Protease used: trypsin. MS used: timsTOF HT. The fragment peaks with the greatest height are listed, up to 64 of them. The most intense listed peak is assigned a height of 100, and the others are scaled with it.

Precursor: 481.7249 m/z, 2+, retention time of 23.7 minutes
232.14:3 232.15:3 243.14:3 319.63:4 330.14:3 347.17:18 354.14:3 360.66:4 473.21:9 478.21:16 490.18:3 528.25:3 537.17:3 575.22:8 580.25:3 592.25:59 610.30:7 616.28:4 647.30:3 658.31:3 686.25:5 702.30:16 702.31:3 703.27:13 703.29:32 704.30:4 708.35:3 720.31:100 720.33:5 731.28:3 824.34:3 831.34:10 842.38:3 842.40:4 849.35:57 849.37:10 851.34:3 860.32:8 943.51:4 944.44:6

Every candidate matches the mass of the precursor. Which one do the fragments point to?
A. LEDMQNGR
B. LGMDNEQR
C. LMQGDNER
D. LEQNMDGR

Selected: D, LEQNMDGR. Count the b and y ions that match: 5 for A, 1 for B, 1 for C and 9 for D.

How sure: 99%
Fragment ions: {"y2 +GR": 232.14, "y3 +D": 347.17, "y4 +M": 478.21, "y5 +N": 592.25, "y6 +Q": 720.31, "y6^2": 360.66, "y7 +E": 849.35, "b2 +LE": 243.14, "b5 +QNM": 616.28, "y3-17": 330.14, "y5-17": 575.22, "y6-18": 702.30, "y6-17": 703.29, "y7-18": 831.34, "p-17^2": 473.21}